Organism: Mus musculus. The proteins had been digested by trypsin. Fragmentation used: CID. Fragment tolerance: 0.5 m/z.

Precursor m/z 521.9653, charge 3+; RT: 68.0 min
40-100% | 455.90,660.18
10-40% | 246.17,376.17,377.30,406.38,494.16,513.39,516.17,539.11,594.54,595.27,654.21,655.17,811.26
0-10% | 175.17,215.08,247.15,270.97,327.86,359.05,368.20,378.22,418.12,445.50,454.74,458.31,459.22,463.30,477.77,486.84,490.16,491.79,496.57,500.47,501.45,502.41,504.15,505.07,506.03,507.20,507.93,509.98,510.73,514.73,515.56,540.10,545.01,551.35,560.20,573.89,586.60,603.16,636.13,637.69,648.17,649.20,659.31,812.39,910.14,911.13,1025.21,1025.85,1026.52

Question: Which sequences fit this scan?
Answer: [TMT6plex]-YALAYVDYK[TMT6plex]
P(correct): 99%

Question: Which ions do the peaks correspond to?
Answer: 455.90 (b6++) | 376.17 (y1) | 654.21 (y3) | 513.39 (b7++) | 595.27 (b8++) | 516.17 (prec-H2O+++) | 406.38 (b5++) | 811.26 (b5) | 539.11 (y2) | 655.17 (y3 isotope) | 494.16 (y6++) | 812.39 (b5 isotope) | 359.05 (y1-NH3) | 648.17 (b4)

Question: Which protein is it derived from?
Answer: Mitochondrial import receptor subunit TOM34 (Tomm34, Q9CYG7), residues 101 to 109.

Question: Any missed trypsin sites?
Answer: No site was missed.

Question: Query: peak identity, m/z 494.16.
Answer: Assignment for m/z 494.16: y6++, i.e. the last 6 residues (AYVDYK), charge 2+.

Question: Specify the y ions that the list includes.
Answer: y1, y2, y3 and y6.